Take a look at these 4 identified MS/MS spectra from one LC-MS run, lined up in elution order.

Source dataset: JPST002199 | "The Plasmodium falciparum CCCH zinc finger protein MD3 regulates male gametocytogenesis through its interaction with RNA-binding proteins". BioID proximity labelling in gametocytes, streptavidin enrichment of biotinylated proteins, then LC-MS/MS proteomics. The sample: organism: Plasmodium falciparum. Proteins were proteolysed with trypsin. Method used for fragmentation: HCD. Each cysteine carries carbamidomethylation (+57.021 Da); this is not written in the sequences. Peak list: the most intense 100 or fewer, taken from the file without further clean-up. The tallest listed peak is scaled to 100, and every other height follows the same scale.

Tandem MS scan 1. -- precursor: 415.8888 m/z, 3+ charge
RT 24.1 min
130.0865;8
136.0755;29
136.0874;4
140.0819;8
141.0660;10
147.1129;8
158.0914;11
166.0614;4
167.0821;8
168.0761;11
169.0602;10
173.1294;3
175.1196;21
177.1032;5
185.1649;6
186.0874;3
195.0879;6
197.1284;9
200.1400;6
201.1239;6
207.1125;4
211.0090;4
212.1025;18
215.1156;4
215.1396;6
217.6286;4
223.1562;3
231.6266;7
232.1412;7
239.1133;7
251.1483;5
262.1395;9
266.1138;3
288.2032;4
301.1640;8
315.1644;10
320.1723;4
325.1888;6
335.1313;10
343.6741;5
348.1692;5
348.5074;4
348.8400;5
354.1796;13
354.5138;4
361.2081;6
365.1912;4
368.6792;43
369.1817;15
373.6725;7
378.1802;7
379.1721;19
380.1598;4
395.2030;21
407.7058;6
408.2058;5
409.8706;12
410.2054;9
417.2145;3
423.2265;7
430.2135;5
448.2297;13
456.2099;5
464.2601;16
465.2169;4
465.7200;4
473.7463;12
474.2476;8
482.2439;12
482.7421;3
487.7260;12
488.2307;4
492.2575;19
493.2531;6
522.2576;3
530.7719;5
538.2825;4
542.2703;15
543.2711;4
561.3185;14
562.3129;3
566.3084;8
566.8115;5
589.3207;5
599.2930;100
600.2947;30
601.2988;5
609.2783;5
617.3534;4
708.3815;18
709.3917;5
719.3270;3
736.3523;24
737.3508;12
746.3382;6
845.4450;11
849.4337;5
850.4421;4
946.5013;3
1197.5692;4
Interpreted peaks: y(1) at 175.1196, y(2) at 288.2032, y(3) at 448.2297, y(4) at 561.3185, y(5) at 708.3815, y(6) at 845.4450, y(6)^2 at 423.2265, y(7) at 946.5013, y(7)^2 at 473.7463, y(9)^2 at 566.3084, b(5) at 538.2825, y(1)-NH3 at 158.0914, y(7)^2+i at 474.2476, y(9)^2+i at 566.8115
Potential peptides:
- NGKTHFLCLR, 0.99
Calculated mass: 1244.6448 Da; Cleavages seen: 8 of 9; Residues whose order the peaks leave open: G2-K3
Likely interfering peptide: QGPNLHGFYGR, charge 3, m/z 415.88; its peaks: b(2) at 186.0874, y(2) at 232.1412, y(3) at 395.2030, y(4) at 542.2703, y(5) at 599.2930, y(6) at 736.3523, y(7) at 849.4337

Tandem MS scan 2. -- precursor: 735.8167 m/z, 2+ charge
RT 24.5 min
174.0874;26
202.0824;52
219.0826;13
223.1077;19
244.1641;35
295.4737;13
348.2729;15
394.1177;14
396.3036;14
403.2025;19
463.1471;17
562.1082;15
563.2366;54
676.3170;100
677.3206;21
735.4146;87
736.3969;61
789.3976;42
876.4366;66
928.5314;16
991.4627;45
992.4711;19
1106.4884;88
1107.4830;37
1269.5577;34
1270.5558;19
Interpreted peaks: y(3) at 403.2025, y(4) at 563.2366, y(5) at 676.3170, y(6) at 789.3976, y(7) at 876.4366, y(8) at 991.4627, y(9) at 1106.4884, y(10) at 1269.5577, b(2) at 202.0824, b(4)-NH3 at 463.1471, a(2) at 174.0874, y(5)+i at 677.3206, y(8)+i at 992.4711, y(9)+i at 1107.4830, y(10)+i at 1270.5558
Potential peptides:
- NSYDDSILCNNR, 0.99
Calculated mass: 1469.6205 Da; Cleavages seen: 8 of 11; Residues whose order the peaks leave open: N1-S2, N10-R12

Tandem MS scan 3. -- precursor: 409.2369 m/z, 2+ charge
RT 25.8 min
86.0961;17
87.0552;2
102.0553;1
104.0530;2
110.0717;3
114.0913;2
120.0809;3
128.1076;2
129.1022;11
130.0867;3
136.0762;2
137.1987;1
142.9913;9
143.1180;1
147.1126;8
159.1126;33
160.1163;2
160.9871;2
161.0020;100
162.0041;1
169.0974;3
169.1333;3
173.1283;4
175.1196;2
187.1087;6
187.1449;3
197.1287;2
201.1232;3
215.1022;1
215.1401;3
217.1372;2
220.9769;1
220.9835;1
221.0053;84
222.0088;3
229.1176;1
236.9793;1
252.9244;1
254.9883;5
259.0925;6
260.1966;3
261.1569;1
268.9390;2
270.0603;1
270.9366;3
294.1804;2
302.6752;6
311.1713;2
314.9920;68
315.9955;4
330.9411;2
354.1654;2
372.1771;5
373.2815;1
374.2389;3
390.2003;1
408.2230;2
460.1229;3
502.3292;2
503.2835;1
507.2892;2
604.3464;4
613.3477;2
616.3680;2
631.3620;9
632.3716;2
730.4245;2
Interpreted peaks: y(1) at 147.1126, y(2) at 260.1966, y(3) at 373.2815, y(4) at 502.3292, y(5) at 631.3620, y(6) at 730.4245, b(2) at 187.1087, y(1)-H2O at 129.1022, y(1)-NH3 at 130.0867, y(5)-H2O at 613.3477, b(2)-H2O at 169.0974, a(2) at 159.1126, Imm-L/I at 86.0961, Imm-E at 102.0553, a(2)+i at 160.1163
Potential peptides:
- SVEELIK, 0.95
Calculated mass: 816.4593 Da; Cleavages seen: 6 of 6; Residues whose order the peaks leave open: none

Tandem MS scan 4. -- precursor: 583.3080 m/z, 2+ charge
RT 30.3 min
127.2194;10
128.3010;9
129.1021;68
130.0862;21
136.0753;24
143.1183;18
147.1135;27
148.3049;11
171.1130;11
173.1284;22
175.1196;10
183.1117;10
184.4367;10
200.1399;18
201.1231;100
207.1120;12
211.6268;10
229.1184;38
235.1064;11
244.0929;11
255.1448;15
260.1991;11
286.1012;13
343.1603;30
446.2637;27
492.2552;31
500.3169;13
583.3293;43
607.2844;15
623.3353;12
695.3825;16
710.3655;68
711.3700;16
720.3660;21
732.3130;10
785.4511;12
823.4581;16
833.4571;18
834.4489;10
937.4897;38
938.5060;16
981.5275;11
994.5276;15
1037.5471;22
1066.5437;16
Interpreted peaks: y(1) at 147.1135, y(2) at 260.1991, y(5) at 623.3353, y(6) at 710.3655, y(7) at 823.4581, y(8) at 937.4897, y(9) at 1066.5437, b(2) at 229.1184, b(3) at 343.1603, y(1)-H2O at 129.1021, y(1)-NH3 at 130.0862, a(2) at 201.1231, int. EN at 244.0929, y(6)+i at 711.3700
Potential peptides:
- VENISSEFIK, 0.99
Calculated mass: 1164.6027 Da; Cleavages seen: 7 of 9; Residues whose order the peaks leave open: S6-F8
Likely interfering peptide: KGFILDGYPR, charge 2, m/z 583.32; its peaks: y(1) at 175.1196, y(4) at 492.2552, y(5) at 607.2844, y(6) at 720.3660, y(7) at 833.4571, y(9) at 1037.5471